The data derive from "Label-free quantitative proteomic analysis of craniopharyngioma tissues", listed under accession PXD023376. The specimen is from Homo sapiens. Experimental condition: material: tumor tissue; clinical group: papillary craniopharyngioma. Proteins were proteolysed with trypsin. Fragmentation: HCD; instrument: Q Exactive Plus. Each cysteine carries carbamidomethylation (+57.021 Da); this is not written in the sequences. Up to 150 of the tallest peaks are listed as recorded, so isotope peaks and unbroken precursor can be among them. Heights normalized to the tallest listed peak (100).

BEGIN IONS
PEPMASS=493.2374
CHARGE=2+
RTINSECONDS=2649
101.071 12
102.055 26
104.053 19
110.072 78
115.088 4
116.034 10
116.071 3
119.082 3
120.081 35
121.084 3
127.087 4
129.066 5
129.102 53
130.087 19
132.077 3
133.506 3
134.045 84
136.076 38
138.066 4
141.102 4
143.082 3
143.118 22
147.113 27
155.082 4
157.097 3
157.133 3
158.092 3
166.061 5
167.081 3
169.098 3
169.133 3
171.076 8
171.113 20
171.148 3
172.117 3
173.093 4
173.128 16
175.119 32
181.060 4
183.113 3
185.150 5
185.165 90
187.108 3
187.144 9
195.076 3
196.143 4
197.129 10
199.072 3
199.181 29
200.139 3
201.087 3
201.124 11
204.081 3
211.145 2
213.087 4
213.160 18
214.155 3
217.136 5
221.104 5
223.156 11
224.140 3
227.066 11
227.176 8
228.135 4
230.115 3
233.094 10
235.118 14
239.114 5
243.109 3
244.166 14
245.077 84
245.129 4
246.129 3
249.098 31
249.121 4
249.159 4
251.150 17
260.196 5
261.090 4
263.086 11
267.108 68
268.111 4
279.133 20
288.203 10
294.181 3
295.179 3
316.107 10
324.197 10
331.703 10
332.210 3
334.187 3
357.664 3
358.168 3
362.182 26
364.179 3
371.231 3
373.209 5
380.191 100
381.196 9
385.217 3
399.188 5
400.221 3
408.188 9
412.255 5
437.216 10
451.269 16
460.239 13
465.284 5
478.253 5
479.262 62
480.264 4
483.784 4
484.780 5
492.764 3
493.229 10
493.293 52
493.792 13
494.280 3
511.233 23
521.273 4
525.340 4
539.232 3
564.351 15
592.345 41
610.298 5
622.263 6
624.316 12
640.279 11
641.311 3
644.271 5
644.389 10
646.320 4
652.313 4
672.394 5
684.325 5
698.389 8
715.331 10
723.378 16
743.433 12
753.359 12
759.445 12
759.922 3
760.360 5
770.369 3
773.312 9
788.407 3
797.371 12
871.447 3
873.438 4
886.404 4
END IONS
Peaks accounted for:
134.045: y_1 +D
263.086: y_2 +E
644.271: y_5 +HIM
773.312: y_6 +E
886.404: y_7 +I
213.160: b_2 +VI
479.262: b_4 +EH
592.345: b_5 +I
116.034: y_1-H2O
245.077: y_2-H2O
185.165: a_2
451.269: a_4
564.351: a_5
362.182: int(IEH-H2O)
380.191: int(IEH)
511.233: int(EHIM)
102.055: Imm-E
104.053: Imm-M
110.072: Imm-H
381.196: int(IEH) M+1
480.264: b_4 M+1
Shortlist:
  VIEHIMED (99%)
Mods: none
Calculated monoisotopic mass: 984.4586 Da
Mass error: +1.6 ppm
Matched intensity: 40%
Backbone bonds with an ion: 7 of 7
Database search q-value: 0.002